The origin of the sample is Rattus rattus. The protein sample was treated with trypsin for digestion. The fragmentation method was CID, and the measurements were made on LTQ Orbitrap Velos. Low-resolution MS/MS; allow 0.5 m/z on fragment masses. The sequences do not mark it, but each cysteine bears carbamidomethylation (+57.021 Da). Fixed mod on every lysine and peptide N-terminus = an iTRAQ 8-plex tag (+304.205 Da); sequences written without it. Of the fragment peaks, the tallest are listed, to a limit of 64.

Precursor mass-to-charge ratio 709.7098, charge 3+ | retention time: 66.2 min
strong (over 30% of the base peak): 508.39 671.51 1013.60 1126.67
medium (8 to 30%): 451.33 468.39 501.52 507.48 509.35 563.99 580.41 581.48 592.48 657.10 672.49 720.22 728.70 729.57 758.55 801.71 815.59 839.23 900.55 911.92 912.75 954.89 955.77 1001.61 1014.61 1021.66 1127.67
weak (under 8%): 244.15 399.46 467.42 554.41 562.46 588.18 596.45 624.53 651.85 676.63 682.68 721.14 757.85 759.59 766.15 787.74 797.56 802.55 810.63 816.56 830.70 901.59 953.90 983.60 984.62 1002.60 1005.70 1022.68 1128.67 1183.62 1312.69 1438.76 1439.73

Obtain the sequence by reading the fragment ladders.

With m/z 709.7098 and charge 3+, the precursor has a neutral mass of 2126.108 Da.

Beginning at water plus a proton (19.018), read the y ions from the C-terminus:
y1 451.33: +432.31 = K(+304.21)
y2 508.39: +57.06 = G
y3 671.51: +163.12 = Y
y4 758.55: +87.04 = S
y5 815.59: +57.04 = G
y? 1001.61: +186.02 = maybe W, or A + D, or E + G, or S + V; order not shown
Interval from the last y ion to the full peptide (MH+): 1125.50 = a stretch that the mass alone does not identify

b-ion ladder, read starting at the N-terminus, from a single proton (1.007):
b1 468.39: +467.38 = Y with the terminal +304.21
b? 900.55: +432.16 = maybe K(+304.21)
b? 1013.60: +113.05 = L/I
b? 1126.67: +113.07 = L/I
b? 1183.62: +56.95 = G
b? 1312.69: +129.07 = E

Combined: Y<gap 432.16>LLGEGSYGK. These steps give only the mass of each gap. Mass does not tell L from I, so L stands for either.

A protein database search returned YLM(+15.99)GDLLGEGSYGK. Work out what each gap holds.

- LM(+15.99)GD: calculated 432.168, observed 432.16
Whole peptide: calculated 2126.118 Da, measured 2126.108.

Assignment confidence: 0.99
Peaks accounted for: y1 at 451.33; y2 at 508.39; y3 at 671.51; y4 at 758.55; y5 at 815.59; y7 at 1001.61; y7^2 at 501.52; b1 at 468.39; b5 at 900.55; b6 at 1013.60; b6^2 at 507.48; b7 at 1126.67; b7^2 at 563.99; b8 at 1183.62; b8^2 at 592.48; b9 at 1312.69; b9^2 at 657.10; b12^2 at 810.63; b13^2 at 839.23; y5-18 at 797.56; y7-18 at 983.60; b10-18^2 at 676.63; b11-18 at 1438.76; b11-18^2 at 720.22; b12-18^2 at 801.71; y2 13C at 509.35; y3 13C at 672.49; y4 13C at 759.59; y5 13C at 816.56; b5 13C at 901.59; y7 13C at 1002.60; b6 13C at 1014.61; b7 13C at 1127.67; b11-18 13C at 1439.73